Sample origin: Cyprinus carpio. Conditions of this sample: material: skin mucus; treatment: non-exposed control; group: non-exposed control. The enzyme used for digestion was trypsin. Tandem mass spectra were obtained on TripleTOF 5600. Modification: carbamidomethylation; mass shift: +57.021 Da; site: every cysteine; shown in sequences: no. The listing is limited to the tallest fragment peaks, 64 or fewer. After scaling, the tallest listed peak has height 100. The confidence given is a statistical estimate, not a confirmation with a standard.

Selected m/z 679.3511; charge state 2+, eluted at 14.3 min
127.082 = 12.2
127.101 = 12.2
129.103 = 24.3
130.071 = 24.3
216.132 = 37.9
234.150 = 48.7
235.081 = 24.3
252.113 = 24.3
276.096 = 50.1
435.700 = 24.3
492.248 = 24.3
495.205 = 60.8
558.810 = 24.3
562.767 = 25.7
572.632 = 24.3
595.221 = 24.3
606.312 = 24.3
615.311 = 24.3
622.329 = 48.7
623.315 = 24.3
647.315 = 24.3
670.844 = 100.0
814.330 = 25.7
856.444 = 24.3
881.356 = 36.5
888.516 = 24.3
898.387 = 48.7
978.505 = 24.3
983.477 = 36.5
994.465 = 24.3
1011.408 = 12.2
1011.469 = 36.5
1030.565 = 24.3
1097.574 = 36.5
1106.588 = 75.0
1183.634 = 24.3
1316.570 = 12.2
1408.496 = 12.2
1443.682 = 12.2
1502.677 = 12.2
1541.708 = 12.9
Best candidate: NHNNDRFILSK [99%]
Formula: C58H92N20O18 | Bond coverage: 5 of 10 | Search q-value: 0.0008 | Order taken from the database: N3-D5, R6-F7, L9-K11
What each peak is: 129.103 y1-18; 216.132 y2-18; 235.081 b2-17; 595.221 b5; 622.329 y10^2+; 670.844 prec-17^2+; 881.356 b7-17; 898.387 b7; 983.477 a8; 1011.469 b8; 1106.588 y9